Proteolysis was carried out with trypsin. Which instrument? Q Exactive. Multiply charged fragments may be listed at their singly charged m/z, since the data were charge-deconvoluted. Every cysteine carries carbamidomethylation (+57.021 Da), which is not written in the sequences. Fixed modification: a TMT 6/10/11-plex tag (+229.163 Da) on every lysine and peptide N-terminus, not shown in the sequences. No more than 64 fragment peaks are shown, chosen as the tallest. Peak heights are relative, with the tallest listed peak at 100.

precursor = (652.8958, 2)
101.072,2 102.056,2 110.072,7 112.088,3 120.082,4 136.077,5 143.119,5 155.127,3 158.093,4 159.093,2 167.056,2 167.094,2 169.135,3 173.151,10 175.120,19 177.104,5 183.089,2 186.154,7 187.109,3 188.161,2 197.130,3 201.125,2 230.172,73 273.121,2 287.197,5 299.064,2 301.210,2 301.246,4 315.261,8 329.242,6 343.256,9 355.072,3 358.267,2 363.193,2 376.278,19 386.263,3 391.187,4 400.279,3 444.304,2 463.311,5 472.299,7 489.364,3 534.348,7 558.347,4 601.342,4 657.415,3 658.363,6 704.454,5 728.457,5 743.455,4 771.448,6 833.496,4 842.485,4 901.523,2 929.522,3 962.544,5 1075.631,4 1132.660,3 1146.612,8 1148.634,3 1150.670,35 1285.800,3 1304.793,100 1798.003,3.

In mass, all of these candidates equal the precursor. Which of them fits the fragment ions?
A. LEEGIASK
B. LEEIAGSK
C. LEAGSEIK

Candidate A. In terms of matched b and y ions, the counts are 13 for A, 10 for B and 7 for C.

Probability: 0.99
Annotation:
y(1) 376.278
y(2) 463.311
y(3) 534.348
y(5) 704.454
y(6) 833.496
y(7) 962.544
b(1) 343.256
b(2) 472.299
b(3) 601.342
b(4) 658.363
b(5) 771.448
b(6) 842.485
b(7) 929.522
y(1)-H2O 358.267
a(1) 315.261
a(2) 444.304
a(5) 743.455
a(7) 901.523
prec 1304.793
Imm-E 102.056
cleaved tag 230.172